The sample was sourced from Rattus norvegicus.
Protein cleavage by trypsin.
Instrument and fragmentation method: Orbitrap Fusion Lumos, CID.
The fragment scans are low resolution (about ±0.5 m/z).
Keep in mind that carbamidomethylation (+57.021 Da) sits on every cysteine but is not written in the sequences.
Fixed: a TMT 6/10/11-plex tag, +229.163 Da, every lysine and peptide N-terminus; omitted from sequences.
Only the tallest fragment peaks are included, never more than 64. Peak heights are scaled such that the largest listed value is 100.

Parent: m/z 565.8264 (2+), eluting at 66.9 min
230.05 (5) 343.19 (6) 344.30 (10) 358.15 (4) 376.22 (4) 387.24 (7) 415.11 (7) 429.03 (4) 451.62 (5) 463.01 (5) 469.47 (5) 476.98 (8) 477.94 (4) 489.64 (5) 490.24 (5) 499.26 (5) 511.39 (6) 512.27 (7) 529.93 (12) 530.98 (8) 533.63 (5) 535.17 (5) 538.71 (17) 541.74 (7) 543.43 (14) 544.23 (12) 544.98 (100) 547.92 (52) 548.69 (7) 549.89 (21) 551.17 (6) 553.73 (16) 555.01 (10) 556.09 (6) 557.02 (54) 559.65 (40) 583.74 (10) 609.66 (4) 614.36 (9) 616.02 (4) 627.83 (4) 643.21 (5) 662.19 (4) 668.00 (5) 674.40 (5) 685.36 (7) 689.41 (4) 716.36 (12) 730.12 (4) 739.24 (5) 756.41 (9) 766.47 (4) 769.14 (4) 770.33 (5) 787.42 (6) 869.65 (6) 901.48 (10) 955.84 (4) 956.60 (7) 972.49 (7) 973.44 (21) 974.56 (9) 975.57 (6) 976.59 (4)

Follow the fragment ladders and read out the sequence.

The precursor sits at m/z 565.8264 with charge 2+, so the neutral mass is 1129.638 Da.

b ions, from the N-terminus, starting at a proton (1.007):
b1 344.30: +343.29 = N with the terminal +229.16
b3 543.43: +199.13 = possibly A + Q
b4 614.36: +70.93 = A
b5 685.36: +71.00 = A
b6 756.41: +71.05 = A
b7 869.65: +113.24 = L/I
b8 956.60: +86.95 = S
Subtract the last b ion from the whole peptide (MH+, less water): 156.03 = R

These steps get as far as N[gap 199.13]AAALSR, leaving the gaps open. Leu and Ile weigh the same, so both are written L.

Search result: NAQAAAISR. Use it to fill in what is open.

199.13 Da is AQ, whose residues add up to 199.096.
Its calculated mass is 1129.641 Da, and the precursor gives 1129.638.

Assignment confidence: 99%
Assigned peaks:
- 344.30: b1+
- 387.24: a2+
- 499.26: y5-H2O+
- 543.43: b3+
- 557.02: parent-H2O++
- 614.36: b4+
- 685.36: b5+
- 716.36: y7+
- 756.41: b6+
- 787.42: y8+
- 869.65: b7+
- 956.60: b8+